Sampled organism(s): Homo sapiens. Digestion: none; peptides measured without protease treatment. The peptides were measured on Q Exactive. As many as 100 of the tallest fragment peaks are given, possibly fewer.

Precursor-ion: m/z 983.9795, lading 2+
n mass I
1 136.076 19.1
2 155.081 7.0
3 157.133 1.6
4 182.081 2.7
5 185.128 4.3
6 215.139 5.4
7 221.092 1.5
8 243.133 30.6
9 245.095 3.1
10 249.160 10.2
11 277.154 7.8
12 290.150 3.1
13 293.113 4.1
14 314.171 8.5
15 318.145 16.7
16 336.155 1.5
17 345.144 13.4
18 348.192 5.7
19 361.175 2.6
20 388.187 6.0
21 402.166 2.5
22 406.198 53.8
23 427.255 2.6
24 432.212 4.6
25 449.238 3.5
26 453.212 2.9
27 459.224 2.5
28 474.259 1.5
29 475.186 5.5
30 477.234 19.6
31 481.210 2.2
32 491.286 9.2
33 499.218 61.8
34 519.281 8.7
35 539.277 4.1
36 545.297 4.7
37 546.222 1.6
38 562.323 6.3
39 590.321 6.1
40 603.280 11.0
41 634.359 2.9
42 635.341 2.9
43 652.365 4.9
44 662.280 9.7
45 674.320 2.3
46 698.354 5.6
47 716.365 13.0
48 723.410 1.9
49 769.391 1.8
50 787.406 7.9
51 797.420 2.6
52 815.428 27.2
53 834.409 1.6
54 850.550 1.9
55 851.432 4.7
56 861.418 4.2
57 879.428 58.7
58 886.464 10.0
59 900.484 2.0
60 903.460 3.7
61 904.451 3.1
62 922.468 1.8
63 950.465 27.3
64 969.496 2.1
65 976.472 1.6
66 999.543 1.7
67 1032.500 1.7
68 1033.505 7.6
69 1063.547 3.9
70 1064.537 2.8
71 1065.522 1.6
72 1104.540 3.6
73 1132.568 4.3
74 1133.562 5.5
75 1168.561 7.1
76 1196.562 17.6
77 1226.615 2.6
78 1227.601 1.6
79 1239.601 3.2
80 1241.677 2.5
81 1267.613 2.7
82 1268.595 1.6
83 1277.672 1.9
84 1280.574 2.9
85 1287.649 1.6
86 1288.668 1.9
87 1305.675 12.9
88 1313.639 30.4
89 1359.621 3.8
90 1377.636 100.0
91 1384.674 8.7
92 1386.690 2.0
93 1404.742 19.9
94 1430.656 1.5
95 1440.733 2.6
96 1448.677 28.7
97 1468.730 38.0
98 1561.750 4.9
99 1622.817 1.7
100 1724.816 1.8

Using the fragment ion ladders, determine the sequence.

The neutral mass of the precursor (m/z 983.9795, 2+) is 1965.944 Da.

The y series is read from the C-terminus and starts from water plus a proton (19.018):
y1 182.081: +163.063 = Y
y2 345.144: +163.063 = Y
y3 402.166: +57.022 = G
y4 499.218: +97.052 = P
y5 662.280: +163.062 = Y
y7 903.460: +241.180 = a gap that fits K + L/I (order open)
y8 1032.500: +129.040 = E
y9 1133.562: +101.062 = T
y11 1377.636: +244.074 = a gap that fits D + E, or M(+15.99) + P (order open)
y12 1448.677: +71.041 = A
y13 1561.750: +113.073 = L/I
y14 1724.816: +163.066 = Y
The gap from the last y ion to the whole peptide (MH+) is 242.14, which corresponds to a gap that fits E + L/I, or K + N (order open)

The b ions, taken from the N-terminus, build up from a proton (1.007):
b2 243.133: +242.126 = a gap that fits E + L/I, or K + N (order open)
b3 406.198: +163.065 = Y
b4 519.281: +113.083 = L/I
b5 590.321: +71.040 = A
b7 834.409: +244.088 = a gap that fits D + E, or M(+15.99) + P (order open)
b? 1305.675: +471.266 = an unread stretch
b? 1468.730: +163.055 = Y
b? 1622.817: +154.087 = a gap that fits G + P (order open)
Beyond the last b ion, up to the whole peptide (MH+, less water): 326.12 = maybe Y + Y

That gives [242.126]YLA[244.088]TE[241.180]YPGYY; these steps do not settle the rest. I and L are not distinguished.

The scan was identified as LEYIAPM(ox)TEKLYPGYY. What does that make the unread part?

- LE: calculated 242.127, observed 242.126
- PM(ox): calculated 244.088, observed 244.088
- KL: calculated 241.179, observed 241.180
Peptide mass: 1965.943 Da (calculated).

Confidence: 99%
Annotation:
136.08  immonium Y
155.08  int(PG)
157.13  int(IA-CO)
182.08  y1
185.13  int(IA)
215.14  a2
221.09  int(GY)
243.13  b2
245.10  int(PM(ox))
249.16  int(YI-CO)
277.15  int(YI)
293.11  int(EY)
318.15  int(YPG)
345.14  y2
348.19  int(YIA)
388.19  b3-H2O
402.17  y3
406.20  b3
475.19  int(PM(ox)TE)
477.23  int(EYIA)
481.21  y4-H2O
491.29  a4
499.22  y4
519.28  b4
562.32  a5
590.32  b5
603.28  int(PM(ox)TEK)
662.28  y5
716.37  int(PM(ox)TEKL)
834.41  b7
903.46  y7
1032.50  y8
1133.56  y9
1241.68  b11-CH4SO
1277.67  a11
1280.57  y10
1287.65  b11-H2O
1305.68  b11
1313.64  y11-CH4SO
1359.62  y11-H2O
1377.64  y11
1384.67  y12-CH4SO
1404.74  b12-CH4SO
1430.66  y12-H2O
1448.68  y12
1468.73  b12
1561.75  y13
1622.82  b14
1724.82  y14